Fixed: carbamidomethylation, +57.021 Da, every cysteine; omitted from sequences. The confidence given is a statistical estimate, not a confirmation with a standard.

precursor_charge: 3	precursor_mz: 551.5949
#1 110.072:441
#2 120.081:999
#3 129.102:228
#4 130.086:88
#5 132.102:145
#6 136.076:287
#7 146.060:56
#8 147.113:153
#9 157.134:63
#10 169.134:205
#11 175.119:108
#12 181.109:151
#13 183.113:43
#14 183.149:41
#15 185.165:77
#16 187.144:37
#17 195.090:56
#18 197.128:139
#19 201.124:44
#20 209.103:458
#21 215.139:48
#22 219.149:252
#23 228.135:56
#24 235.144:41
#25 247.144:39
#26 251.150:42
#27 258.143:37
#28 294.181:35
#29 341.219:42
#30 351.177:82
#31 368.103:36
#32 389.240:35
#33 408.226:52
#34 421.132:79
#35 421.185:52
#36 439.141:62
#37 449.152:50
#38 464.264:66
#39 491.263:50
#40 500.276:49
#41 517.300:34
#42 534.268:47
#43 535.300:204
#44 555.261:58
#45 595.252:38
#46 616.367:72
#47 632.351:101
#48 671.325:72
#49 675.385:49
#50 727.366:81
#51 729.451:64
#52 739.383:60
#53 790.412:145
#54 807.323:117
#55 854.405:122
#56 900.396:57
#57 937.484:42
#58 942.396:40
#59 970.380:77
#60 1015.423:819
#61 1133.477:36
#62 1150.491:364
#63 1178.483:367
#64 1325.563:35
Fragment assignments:
y1+ +L 132.102
b2+ +HA 209.103
b4+ +PD 421.185
b5+ +I 534.268
b6+ +H 671.325
b8+ +ND 900.396
b9+ +D 1015.423
b10+ +Y 1178.483
b11+ +F 1325.563
a2+ 181.109
a10+ 1150.491
int. PV-CO 169.134
int. PV 197.128
int. IH 251.150
imm(H) 110.072
imm(F) 120.081
imm(Y) 136.076
Best candidate: HAPDIHNDDYFPVL, 0.99
PTMs: none | Monoisotopic mass: 1651.7631 Da | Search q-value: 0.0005 | Neutral mass: 1651.763 Da

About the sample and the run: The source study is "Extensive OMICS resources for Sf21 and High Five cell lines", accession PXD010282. Organisms in this study: Spodoptera frugiperda and Trichoplusia ni. Conditions of this sample: strain: Sf21; material: cells; extract: tryptic peptides, high pH reversed-phase prefractionated; method: MaxQuant Andromeda peak list, HCD FTMS. Digestion enzyme: trypsin. Where isotope peaks gave a fragment's charge, it was converted to its singly charged m/z.